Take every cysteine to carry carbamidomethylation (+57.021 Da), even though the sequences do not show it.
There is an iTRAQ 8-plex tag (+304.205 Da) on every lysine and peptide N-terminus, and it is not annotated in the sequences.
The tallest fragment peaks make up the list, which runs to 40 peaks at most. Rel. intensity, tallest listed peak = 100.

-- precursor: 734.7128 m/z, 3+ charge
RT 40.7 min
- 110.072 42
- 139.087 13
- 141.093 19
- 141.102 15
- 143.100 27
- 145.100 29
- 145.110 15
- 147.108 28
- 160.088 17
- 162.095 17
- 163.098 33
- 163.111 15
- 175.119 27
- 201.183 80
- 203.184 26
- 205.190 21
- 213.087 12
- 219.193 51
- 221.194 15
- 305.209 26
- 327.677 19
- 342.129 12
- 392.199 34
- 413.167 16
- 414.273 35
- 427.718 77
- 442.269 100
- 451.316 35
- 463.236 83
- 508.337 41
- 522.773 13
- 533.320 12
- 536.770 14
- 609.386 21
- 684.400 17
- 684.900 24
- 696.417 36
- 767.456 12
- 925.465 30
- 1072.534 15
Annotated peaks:
| m/z | ion |
|---|---|
| 451.32 | y1+ +K |
| 508.34 | y2+ +G |
| 609.39 | y3+ +T |
| 696.42 | y4+ +S |
| 767.46 | y5+ +A |
| 442.27 | b1+ +H |
| 327.68 | b3++ +PD |
| 392.20 | b4++ +E |
| 427.72 | b5++ +A |
| 925.47 | b6+ +A |
| 463.24 | b6++ |
| 1072.53 | b7+ +F |
| 536.77 | b7++ |
| 414.27 | a1+ |
| 213.09 | PD internal |
| 342.13 | PDE internal |
| 413.17 | PDEA internal |
| 110.07 | immonium H |
| 305.21 | whole tag |
Best match: HPDEAAFFDTASTGK
Reliability: 99%
PTMs: only the fixed ones
Molecular formula: C84[13C]14H148N24[15N]2O31
Theoretical neutral mass: 2201.1214 Da
Error: -2.2 ppm
Bonds covered: 11 of 14
Source protein: Fibrinogen alpha chain (FGA, P02671)
Protein positions: 513-527
Taxon: Homo sapiens
Precursor neutral mass: 2201.117 Da
Residues the ladder does not order: P2-D3, F8-T10

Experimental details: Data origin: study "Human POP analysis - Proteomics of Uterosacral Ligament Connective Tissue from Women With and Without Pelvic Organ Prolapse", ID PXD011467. Sample species: Homo sapiens. Experimental condition: material: uterosacral ligament connective tissue. The sample was digested using trypsin. Instrument of acquisition: Q Exactive.